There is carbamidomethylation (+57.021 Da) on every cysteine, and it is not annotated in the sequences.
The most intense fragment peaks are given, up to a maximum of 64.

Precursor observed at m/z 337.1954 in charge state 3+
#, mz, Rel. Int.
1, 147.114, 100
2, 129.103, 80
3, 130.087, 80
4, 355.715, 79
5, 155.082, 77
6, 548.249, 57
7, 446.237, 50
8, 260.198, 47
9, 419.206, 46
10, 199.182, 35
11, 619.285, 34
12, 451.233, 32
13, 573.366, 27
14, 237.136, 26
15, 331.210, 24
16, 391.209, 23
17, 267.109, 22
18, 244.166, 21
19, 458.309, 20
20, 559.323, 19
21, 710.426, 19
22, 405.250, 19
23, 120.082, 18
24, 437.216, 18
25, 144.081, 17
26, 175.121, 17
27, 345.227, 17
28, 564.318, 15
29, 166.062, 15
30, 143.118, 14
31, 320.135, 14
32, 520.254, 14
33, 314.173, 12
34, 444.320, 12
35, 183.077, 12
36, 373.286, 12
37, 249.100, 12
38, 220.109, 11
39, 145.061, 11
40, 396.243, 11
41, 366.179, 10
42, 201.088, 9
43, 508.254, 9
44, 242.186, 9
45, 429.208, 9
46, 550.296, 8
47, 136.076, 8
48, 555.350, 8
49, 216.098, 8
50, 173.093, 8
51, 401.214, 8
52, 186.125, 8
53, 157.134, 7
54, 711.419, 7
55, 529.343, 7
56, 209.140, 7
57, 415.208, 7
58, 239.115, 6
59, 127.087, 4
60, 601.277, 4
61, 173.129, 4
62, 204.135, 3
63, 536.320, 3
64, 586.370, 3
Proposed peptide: EAVHEALLK
How sure: firm
Mods: none
Elemental formula: C45H76N12O14
Theoretical neutral mass: 1008.5604 Da
Explained intensity: 60%
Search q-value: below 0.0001
Fragment matches: y_1-H2O+ at 129.10, y_1-NH3+ at 130.09, y_1+ at 147.11, a_2+ at 173.09, b_2-H2O+ at 183.08, b_2+ at 201.09, VH-CO internal at 209.14, VH internal at 237.14, HE-CO internal at 239.12, y_2-H2O+ at 242.19, HE-H2O internal at 249.10, y_2+ at 260.20, HE internal at 267.11, EAL internal at 314.17, y_6++ at 355.72, VHE internal at 366.18, y_3+ at 373.29, y_7-H2O++ at 396.24, y_7++ at 405.25, b_4-H2O+ at 419.21, b_4+ at 437.22, y_4+ at 444.32, HEAL internal at 451.23, b_5-H2O+ at 548.25, y_5-H2O+ at 555.35, y_5+ at 573.37, b_6-H2O+ at 619.29, y_6+ at 710.43

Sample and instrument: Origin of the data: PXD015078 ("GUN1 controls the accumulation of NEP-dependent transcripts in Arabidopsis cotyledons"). Sample species: Arabidopsis thaliana. Soluble proteins from ground 6 DAS seedlings in HEPES buffer, short SDS-PAGE, in-gel trypsin digestion; nanoLC on a 40 cm C18 column, 60 min gradient, Q Exactive HF DDA (top 30). Conditions of this sample: strain: Col-0; genotype: wild type; material: seedlings (cotyledons); treatment: none (no lincomycin); time: 6 days after sowing; extract: soluble protein fraction. The proteins underwent trypsin digestion.